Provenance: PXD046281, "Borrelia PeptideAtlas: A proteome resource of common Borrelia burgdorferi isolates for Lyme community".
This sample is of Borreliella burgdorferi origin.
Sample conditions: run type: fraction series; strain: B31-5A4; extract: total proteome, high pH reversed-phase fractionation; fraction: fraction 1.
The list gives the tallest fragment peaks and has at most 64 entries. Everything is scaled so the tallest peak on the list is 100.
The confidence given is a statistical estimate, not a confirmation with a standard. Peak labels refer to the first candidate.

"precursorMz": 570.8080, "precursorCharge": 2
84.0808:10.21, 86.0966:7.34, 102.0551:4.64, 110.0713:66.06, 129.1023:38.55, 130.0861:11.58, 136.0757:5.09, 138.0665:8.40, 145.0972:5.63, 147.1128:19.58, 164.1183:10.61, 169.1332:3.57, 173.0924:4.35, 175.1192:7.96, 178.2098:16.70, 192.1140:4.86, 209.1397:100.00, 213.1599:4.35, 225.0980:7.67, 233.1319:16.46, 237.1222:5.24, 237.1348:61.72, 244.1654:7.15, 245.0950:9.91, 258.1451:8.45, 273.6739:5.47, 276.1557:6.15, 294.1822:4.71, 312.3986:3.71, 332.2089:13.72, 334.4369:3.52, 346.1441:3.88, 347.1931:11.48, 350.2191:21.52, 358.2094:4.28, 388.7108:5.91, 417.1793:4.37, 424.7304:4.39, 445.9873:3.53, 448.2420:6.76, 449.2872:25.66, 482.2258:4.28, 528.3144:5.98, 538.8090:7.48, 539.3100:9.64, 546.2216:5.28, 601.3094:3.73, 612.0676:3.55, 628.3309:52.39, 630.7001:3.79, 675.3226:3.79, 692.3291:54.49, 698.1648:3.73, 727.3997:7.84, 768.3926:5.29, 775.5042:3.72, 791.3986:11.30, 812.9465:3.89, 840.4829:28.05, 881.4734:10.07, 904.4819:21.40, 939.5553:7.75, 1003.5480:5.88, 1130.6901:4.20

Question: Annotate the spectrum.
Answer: 147.1128 [y(1) +K]; 276.1557 [y(2) +E]; 347.1931 [y(3) +A]; 448.2420 [y(4) +T]; 692.3291 [y(6) +PM(+15.99)]; 791.3986 [y(7) +V]; 904.4819 [y(8) +I]; 1003.5480 [y(9) +V]; 237.1348 [b(2) +HV]; 350.2191 [b(3) +I]; 449.2872 [b(4) +V]; 273.6739 [b(5)++ +P]; 129.1023 [y(1)-H2O]; 130.0861 [y(1)-NH3]; 258.1451 [y(2)-H2O]; 628.3309 [y(6)-CH4SO]; 727.3997 [y(7)-CH4SO]; 840.4829 [y(8)-CH4SO]; 939.5553 [y(9)-CH4SO]; 332.2089 [b(3)-H2O]; 388.7108 [b(7)-H2O++]; 209.1397 [a(2)]; 538.8090 [precursor-CH4SO++]; 145.0972 [internal TA-CO]; 173.0924 [internal TA]; 213.1599 [internal VI]; 245.0950 [internal PM(+15.99)]; 346.1441 [internal PM(+15.99)T]; 417.1793 [internal PM(+15.99)TA]; 546.2216 [internal PM(+15.99)TAE]; 84.0808 [imm K-NH3]; 86.0966 [imm L/I]; 102.0551 [imm E]; 110.0713 [imm H]; 539.3100 [precursor-CH4SO++ isotope]

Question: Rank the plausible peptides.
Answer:
#1 HVIVPM(+15.99)TAEK, 0.99